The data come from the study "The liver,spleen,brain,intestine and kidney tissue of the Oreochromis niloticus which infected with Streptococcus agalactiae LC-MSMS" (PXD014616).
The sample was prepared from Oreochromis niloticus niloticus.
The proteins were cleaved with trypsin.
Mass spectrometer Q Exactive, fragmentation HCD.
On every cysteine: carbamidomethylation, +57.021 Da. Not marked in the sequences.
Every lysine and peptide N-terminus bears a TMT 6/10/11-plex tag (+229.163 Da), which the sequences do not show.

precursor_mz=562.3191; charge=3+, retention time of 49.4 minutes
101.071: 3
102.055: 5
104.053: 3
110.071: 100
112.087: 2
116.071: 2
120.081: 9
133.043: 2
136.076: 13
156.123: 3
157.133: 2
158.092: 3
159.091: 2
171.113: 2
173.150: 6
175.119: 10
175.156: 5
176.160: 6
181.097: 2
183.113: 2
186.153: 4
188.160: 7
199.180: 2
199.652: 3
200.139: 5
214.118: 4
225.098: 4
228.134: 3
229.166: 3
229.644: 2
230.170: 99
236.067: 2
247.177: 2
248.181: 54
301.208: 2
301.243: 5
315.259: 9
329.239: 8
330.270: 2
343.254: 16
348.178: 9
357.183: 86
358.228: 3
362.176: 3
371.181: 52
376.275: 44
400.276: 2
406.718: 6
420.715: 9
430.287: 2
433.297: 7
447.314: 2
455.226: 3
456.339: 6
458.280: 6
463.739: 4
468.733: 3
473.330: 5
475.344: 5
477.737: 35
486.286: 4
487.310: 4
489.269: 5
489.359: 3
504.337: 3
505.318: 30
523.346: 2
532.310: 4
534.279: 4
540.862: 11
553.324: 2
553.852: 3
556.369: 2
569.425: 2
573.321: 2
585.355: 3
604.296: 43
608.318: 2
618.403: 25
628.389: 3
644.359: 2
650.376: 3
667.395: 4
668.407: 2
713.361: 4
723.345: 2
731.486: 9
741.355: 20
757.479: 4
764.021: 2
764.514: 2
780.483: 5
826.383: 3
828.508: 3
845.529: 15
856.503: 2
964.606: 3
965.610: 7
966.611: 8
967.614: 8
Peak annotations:
| m/z | ion |
|---|---|
| 376.28 | y_1 |
| 505.32 | y_2 |
| 618.40 | y_3 |
| 731.49 | y_4 |
| 845.53 | y_5 |
| 329.24 | b_1 |
| 489.27 | b_2 |
| 604.30 | b_3 |
| 741.36 | b_4 |
| 371.18 | b_4^2 |
| 420.72 | b_5^2 |
| 477.74 | b_6^2 |
| 534.28 | b_7^2 |
| 487.31 | y_2-18 |
| 828.51 | y_5-17 |
| 723.35 | b_4-18 |
| 362.18 | b_4-18^2 |
| 468.73 | b_6-18^2 |
| 301.24 | a_1 |
| 713.36 | a_4 |
| 200.14 | internal NL-28 |
| 214.12 | internal VN |
| 228.13 | internal NL |
| 102.06 | imm(E) |
| 110.07 | imm(H) |
| 133.04 | imm(C(cam)) |
| 230.17 | whole tag |
Best candidate: VCDHVNLLEK (very strong, 99%)
Modified residues: only the fixed ones
Formula: C68[13C]8H127N17[15N]2O21S
Intensity explained: 55%
Bond coverage: 9 of 9
From protein: Protein 4.1 (LOC100702839, A0A669D0K5)
Position in protein: 553-562
Organism: Oreochromis niloticus
Measured neutral mass: 1683.935 Da
Order taken from the database: none